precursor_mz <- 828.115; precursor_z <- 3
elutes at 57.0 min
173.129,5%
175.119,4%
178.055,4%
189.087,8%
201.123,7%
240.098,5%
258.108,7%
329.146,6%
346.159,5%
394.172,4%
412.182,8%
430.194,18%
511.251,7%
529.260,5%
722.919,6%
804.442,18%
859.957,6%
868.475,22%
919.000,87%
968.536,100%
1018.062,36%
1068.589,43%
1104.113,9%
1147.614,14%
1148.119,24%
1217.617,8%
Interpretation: TSSATVVTQYTGLSVSQLSQLRR
Certainty: fairly confident
Modifications: none | Elemental formula: C105H180N32O37 | Monoisotopic mass: 2481.3187 Da | Intensity explained: 91% | Bond coverage: 10 of 22 | Protein's organism: Amycolatopsis mediterranei | Precursor neutral mass: 2481.323 Da | Order taken from the database: T1-S2, T11-R22
What each peak is: 173.129 int. TV-28; 175.119 y1; 189.087 b2; 201.123 int. TV; 258.108 b3-18; 329.146 b4-18; 430.194 b5-18; 529.260 b6-18; 722.919 y13^2; 804.442 y14^2; 859.957 y15-17^2; 868.475 y15^2; 919.000 y16^2; 968.536 y17^2; 1018.062 y18^2; 1068.589 y19^2; 1104.113 y20^2; 1147.614 y21^2; 1148.119 y21^2 iso1

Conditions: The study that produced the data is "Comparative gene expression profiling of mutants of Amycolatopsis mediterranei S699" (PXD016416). Species of origin: Amycolatopsis mediterranei S699. The digestion used trypsin. Recorded on Q Exactive.